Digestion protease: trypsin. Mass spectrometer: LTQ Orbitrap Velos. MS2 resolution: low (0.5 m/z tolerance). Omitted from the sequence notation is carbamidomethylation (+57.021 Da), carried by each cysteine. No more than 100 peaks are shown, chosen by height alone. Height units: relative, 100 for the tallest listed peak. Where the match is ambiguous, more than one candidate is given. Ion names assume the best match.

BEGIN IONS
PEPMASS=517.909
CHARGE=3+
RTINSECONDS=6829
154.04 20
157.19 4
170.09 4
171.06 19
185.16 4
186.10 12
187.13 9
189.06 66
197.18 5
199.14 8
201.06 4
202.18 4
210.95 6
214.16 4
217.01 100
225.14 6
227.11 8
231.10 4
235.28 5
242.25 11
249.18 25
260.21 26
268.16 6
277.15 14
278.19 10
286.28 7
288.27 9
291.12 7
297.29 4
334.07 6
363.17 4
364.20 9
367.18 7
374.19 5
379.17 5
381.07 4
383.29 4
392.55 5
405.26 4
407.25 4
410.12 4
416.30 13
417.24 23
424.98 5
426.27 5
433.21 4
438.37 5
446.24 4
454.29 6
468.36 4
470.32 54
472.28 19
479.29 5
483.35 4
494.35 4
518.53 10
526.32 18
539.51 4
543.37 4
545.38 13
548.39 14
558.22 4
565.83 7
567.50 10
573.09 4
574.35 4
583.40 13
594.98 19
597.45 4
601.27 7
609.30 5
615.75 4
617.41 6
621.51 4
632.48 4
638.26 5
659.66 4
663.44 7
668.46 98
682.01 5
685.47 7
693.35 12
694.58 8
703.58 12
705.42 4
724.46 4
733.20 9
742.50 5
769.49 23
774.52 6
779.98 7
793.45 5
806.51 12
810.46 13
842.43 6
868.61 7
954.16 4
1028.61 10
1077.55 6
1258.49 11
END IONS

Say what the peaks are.
y2 +IK	260.21
y4 +HE	526.32
y5 +H	663.44
y6 +F	810.46
y7^2 +F	479.29
y8 +A	1028.61
y9^2 +C	594.98
y10^2 +F	668.46
y11^2 +E	733.20
b2 +SE	217.01
b3 +F	364.20
b11^2	703.58
y2-H2O	242.25
y7-H2O^2	470.32
b2-H2O	199.14
a2	189.06

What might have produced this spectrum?
SEFCAFFHHEIK (99%)

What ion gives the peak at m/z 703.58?
Peak m/z 703.58 -> b11^2: the first 11 residues (SEFCAFFHHEI), charge 2+.